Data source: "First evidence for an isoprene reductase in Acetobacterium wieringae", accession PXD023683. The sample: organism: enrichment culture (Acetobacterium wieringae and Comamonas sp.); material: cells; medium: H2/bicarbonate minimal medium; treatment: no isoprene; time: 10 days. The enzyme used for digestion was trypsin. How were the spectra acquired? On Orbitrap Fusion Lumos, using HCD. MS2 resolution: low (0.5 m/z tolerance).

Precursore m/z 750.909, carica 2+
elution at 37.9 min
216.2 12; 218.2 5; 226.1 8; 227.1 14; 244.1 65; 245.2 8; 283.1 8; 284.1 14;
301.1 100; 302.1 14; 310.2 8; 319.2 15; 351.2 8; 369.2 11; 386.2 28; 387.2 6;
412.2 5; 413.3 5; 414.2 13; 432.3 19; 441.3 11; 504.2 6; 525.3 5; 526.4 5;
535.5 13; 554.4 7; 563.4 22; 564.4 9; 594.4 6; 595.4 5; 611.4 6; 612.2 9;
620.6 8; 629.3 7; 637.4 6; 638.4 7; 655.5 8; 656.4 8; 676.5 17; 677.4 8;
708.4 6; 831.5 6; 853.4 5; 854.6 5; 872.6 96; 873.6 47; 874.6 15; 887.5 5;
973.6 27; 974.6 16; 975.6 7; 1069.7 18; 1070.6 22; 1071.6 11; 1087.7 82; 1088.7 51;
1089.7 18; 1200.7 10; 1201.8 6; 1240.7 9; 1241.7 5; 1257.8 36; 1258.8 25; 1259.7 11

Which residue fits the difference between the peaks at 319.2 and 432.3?
The step is 113.1; leucine or isoleucine (L/I) has residue mass 113.1 and matches it.

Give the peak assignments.
216.2	a2
218.2	y2
226.1	b2-H2O
227.1	b2-NH3
244.1	b2
283.1	b3-H2O
284.1	b3-NH3
301.1	b3
319.2	y3
386.2	a4
414.2	b4
432.3	y4
535.5	y10-H2O(2+)
563.4	y5
564.4	y5 iso1
611.4	b6-H2O
612.2	b6-NH3
620.6	y12-H2O(2+)
629.3	b6
676.5	y6
677.4	y6 iso1
708.4	b7-H2O
854.6	y8-H2O
872.6	y8
873.6	y8 iso1
973.6	y9
974.6	y9 iso1
1069.7	y10-H2O or b10
1070.6	y10-NH3
1071.6	y10-NH3 iso1
1087.7	y10
1088.7	y10 iso1
1200.7	y11
1201.8	y11 iso1
1240.7	y12-NH3
1241.7	y12-NH3 iso1
1257.8	y12
1258.8	y12 iso1

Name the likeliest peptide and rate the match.
- DQGINTPVLMLTAK, 99%